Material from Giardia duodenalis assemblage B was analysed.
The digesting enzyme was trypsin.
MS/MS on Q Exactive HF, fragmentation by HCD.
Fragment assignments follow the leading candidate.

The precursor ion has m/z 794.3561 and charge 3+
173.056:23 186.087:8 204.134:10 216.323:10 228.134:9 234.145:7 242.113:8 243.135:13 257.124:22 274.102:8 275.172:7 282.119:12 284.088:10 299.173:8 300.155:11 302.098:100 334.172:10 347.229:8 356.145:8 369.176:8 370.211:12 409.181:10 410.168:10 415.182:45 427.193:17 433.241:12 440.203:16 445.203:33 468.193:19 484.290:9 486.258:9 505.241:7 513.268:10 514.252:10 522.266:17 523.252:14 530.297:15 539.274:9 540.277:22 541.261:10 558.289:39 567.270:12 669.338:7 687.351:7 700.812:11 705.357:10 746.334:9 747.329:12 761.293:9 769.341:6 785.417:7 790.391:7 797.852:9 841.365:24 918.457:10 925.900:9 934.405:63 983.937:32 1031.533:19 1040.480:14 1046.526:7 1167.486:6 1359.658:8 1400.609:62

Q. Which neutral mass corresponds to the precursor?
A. Taking the proton mass 1.00728 off the m/z and then multiplying by 3 gives 2380.046 Da.

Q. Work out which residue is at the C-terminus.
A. That is lysine (K).

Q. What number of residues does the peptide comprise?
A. It contains 21 residues.

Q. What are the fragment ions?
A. 234.15 = y2 +SK | 347.23 = y3 +L | 484.29 = y4 +H | 1400.61 = y12 | 700.81 = y12²⁺ | 769.34 = y13²⁺ +H | 797.85 = y14²⁺ +G | 841.37 = y15²⁺ +S | 934.41 = y16²⁺ +W | 983.94 = y17²⁺ +V | 1040.48 = y18²⁺ +L | 173.06 = b2 +DG | 302.10 = b3 +E | 415.18 = b4 +L | 514.25 = b5 +V | 925.90 = y16-NH3²⁺ | 284.09 = b3-H2O | 274.10 = a3 | 486.26 = a5 | 243.14 = internal EL | 282.12 = internal SGH | 300.16 = internal GEL

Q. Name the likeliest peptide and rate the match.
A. DGELVWSGHPASNEC(+57.02)EEHLSK
Assignment confidence: 99%

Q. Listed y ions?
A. y2, y3, y4, y12, y13, y14, y15, y16, y17 and y18.

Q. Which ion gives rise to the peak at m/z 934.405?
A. mz=934.405; ion=y16²⁺; description=the last 16 residues (WSGHPASNECEEHLSK), charge 2+